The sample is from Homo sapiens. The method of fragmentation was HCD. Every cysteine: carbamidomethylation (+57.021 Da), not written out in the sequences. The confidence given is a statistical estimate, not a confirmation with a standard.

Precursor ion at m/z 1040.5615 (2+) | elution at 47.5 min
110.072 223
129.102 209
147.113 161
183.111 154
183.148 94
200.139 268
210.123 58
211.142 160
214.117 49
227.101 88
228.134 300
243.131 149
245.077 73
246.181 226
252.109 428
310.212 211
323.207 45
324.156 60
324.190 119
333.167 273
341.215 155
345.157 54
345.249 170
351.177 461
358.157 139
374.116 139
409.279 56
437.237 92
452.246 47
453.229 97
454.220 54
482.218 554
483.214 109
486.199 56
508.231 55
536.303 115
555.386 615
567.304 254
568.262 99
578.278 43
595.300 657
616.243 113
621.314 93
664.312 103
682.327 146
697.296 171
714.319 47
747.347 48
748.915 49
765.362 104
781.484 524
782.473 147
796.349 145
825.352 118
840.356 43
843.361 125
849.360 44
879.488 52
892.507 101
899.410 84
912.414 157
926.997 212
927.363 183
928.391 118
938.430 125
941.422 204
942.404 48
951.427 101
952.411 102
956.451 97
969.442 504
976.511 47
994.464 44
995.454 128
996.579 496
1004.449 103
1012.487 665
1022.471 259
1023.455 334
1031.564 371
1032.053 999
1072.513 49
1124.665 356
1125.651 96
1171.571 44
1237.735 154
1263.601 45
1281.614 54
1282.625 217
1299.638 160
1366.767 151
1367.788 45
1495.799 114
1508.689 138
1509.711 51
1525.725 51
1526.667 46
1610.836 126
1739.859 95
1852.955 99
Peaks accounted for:
- 147.113: y1 +K
- 246.181: y2 +V
- 345.249: y3 +V
- 555.386: y5 +PL
- 781.484: y7 +PE
- 996.579: y9 +SQ
- 1124.665: y10 +K
- 1237.735: y11 +L
- 1366.767: y12 +E
- 1610.836: y14 +DE
- 1852.955: y16 +LE
- 926.997: y16 2+
- 976.511: y17 2+ +V
- 228.134: b2 +QV
- 341.215: b3 +L
- 714.319: b6 +EDE
- 843.361: b7 +E
- 956.451: b8 +L
- 1171.571: b10 +KS
- 1299.638: b11 +Q
- 1525.725: b13 +PE
- 129.102: y1-H2O
- 892.507: y8-NH3
- 210.123: b2-H2O
- 323.207: b3-H2O
- 324.190: b3-NH3
- 452.246: b4-H2O
- 453.229: b4-NH3
- 568.262: b5-NH3
- 697.296: b6-NH3
- 825.352: b7-H2O
- 938.430: b8-H2O
- 1281.614: b11-H2O
- 1282.625: b11-NH3
- 1508.689: b13-NH3
- 200.139: a2
- 1031.564: precursor-H2O 2+
- 1032.053: precursor-NH3 2+
- 183.148: int PL-CO
- 211.142: int PL
- 227.101: int PE
- 243.131: int LE
- 245.077: int ED
- 310.212: int PLV
- 324.156: int PEP
- 358.157: int LED
- 374.116: int EDE
- 409.279: int PLVV
- 437.237: int PEPL
- 536.303: int PEPLV
Candidates, best first:
  QVLEDEELKSQPEPLVVK (high)
PTMs: none
Chemical formula: C92H154N22O32
Calculated mass: 2079.1100 Da
Mass error: -0.7 ppm
Cleavages seen: 14 of 17
Source protein: Methanethiol oxidase (SELENBP1, Q13228)
Measured neutral mass: 2079.108 Da
Order not shown by the fragments: D5-E6, P12-E13, P14-L15